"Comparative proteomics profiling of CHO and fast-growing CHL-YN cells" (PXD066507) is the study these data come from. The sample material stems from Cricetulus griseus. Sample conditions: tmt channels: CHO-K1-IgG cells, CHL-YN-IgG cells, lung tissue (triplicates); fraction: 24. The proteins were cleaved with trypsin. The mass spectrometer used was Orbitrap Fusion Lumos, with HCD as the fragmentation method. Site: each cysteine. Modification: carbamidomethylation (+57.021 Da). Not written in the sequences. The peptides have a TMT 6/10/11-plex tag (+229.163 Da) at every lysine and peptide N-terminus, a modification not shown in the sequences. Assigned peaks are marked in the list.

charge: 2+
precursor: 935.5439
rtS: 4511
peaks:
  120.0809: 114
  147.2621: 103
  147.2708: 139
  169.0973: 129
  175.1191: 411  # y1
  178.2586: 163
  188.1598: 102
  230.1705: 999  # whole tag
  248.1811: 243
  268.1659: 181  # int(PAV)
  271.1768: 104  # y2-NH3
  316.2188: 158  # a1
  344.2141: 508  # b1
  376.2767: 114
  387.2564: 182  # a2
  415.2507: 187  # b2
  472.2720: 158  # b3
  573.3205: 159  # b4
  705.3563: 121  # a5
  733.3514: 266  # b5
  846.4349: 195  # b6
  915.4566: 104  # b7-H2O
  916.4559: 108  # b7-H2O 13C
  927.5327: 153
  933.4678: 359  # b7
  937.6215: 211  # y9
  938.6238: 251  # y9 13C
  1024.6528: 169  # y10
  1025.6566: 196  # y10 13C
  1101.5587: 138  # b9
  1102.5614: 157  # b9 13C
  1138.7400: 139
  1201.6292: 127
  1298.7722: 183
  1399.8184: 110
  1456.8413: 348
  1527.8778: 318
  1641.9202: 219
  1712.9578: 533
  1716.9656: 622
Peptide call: NAGTCLSPAVIVGLLR (0.99)
PTMs: only the fixed ones; Theoretical neutral mass: 1869.0709 Da; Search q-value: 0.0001; From protein: D-3-phosphoglycerate dehydrogenase (Phgdh, G3HP75); Location: 365-380; Species: Cricetulus griseus; Precursor neutral mass: 1869.073 Da